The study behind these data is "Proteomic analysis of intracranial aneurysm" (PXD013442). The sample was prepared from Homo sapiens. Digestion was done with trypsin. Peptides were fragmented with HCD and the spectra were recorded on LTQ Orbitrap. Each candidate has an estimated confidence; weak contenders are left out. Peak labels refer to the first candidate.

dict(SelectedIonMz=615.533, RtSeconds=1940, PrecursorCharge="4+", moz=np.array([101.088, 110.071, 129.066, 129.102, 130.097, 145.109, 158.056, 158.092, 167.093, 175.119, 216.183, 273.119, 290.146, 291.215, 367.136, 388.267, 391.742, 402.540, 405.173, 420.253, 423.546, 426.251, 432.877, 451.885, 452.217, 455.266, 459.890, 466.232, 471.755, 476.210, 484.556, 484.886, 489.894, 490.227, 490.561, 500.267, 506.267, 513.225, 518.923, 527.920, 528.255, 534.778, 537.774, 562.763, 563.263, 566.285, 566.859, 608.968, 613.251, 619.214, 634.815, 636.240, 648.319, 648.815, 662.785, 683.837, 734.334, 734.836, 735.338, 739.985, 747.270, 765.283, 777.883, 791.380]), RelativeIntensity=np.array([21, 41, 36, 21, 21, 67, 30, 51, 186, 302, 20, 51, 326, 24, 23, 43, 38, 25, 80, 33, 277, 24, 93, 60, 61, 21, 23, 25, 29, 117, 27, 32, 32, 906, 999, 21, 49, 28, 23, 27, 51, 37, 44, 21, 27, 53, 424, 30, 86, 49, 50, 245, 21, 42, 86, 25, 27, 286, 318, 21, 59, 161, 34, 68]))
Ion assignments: y1 +R at 175.119, y2 +D at 290.146, y3 +D at 405.173, y4 +A at 476.210, y5 +C[Carbamidomethyl] at 636.240, y6 +E at 765.283, b4^2+ at 420.253, b5^2+ +C[Carbamidomethyl] at 500.267, b7^2+ +C[Carbamidomethyl]H at 648.815, b7^3+ at 432.877, b8^3+ +G at 451.885, b9^2+ +D at 734.836, b9^3+ at 490.227, b10^2+ +L at 791.380, b10^3+ at 527.920, y1-NH3 at 158.092, y2-NH3 at 273.119, y5-NH3 at 619.214, y6-H2O at 747.270, a1 at 216.183, imm(H) at 110.071, intact tag at 145.109, b8^3+ isotope at 452.217, b9^3+ isotope at 490.561, b10^3+ isotope at 528.255, b9^2+ isotope at 735.338
Best hit: [iTRAQ4plex]-VH[Carbamidomethyl]K[iTRAQ4plex]EC[Carbamidomethyl]C[Carbamidomethyl]HGDLLEC[Carbamidomethyl]ADDR
Confidence: very weak
Not ruled out: [iTRAQ4plex]-VHK[iTRAQ4plex]EC[Carbamidomethyl]C[Carbamidomethyl]H[Carbamidomethyl]GDLLEC[Carbamidomethyl]ADDR - very weak; [iTRAQ4plex]-VHK[iTRAQ4plex]E[Carbamidomethyl]C[Carbamidomethyl]C[Carbamidomethyl]HGDLLEC[Carbamidomethyl]ADDR - very weak
Observed mass: 2458.103 Da